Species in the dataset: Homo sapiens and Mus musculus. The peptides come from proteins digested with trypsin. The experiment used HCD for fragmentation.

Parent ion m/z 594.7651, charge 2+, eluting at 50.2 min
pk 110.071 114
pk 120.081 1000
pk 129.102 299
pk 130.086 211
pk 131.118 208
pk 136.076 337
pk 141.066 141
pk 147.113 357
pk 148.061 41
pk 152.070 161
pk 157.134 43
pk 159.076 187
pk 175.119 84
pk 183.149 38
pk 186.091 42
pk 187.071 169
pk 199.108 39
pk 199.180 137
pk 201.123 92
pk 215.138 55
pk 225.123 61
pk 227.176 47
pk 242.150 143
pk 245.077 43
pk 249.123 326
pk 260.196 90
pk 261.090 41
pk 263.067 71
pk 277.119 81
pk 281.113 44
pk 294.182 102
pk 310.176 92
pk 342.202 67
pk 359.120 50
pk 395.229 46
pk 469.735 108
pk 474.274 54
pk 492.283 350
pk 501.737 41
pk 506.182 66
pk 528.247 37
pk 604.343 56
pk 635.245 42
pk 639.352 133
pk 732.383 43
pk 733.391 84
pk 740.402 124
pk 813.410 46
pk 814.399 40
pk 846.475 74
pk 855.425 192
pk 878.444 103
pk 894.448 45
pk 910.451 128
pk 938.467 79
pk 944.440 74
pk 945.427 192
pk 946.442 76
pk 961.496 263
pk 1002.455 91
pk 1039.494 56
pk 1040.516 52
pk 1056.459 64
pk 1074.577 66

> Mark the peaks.
120.081 is immonium F, 147.113 is y1, 492.283 is y4, 129.102 is y1-H2O, 130.086 is y1-NH3, 855.425 is y7, 159.076 is a2, 187.071 is b2, 639.352 is y5, 740.402 is y6, 469.735 is y8-CH4SO 2+, 294.182 is y2, 1002.455 is y8, 938.467 is y8-CH4SO, 474.274 is y4-H2O, 395.229 is y3, 501.737 is y8 2+

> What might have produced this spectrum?
1) GEM[Oxidation]DTFPTFK [99%]

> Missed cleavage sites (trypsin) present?
Missed sites: 0.

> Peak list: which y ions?
y1, y2, y3, y4, y5, y6, y7 and y8.